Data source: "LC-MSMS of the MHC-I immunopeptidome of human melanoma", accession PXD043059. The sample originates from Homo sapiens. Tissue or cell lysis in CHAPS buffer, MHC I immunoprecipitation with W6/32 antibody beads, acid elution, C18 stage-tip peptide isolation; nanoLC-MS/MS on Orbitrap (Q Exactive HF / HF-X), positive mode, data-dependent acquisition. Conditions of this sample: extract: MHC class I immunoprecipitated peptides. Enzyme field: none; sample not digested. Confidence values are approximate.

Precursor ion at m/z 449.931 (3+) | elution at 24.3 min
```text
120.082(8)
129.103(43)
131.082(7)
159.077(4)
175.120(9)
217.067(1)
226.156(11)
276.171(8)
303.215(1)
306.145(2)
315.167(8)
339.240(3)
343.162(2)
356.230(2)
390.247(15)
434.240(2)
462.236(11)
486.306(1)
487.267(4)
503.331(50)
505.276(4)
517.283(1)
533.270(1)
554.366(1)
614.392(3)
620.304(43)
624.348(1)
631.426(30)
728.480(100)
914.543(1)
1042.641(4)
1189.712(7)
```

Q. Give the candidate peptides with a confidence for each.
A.
  SAFKADPKISKR (prob. 99%)

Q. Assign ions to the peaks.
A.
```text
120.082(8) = imm F
129.103(43) = ?
131.082(7) = a2
159.077(4) = b2
175.120(9) = y1
217.067(1) = ?
226.156(11) = internal PK
276.171(8) = internal FK
303.215(1) = y2
306.145(2) = b3
315.167(8) = internal KAD
339.240(3) = internal PKI
343.162(2) = ?
356.230(2) = y6-NH3 2+
390.247(15) = y3
434.240(2) = b4
462.236(11) = internal FKAD
486.306(1) = y4-NH3
487.267(4) = b5-H2O
503.331(50) = y4
505.276(4) = b5
517.283(1) = ?
533.270(1) = ?
554.366(1) = internal PKISK
614.392(3) = ?
620.304(43) = b6
624.348(1) = ?
631.426(30) = y5
728.480(100) = y6
914.543(1) = y8
1042.641(4) = y9
1189.712(7) = y10
```

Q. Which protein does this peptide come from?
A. Coiled-coil domain-containing protein 77 (CCDC77, Q9BR77), residues 190 to 201.

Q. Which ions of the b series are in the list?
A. b2, b3, b4, b5 and b6.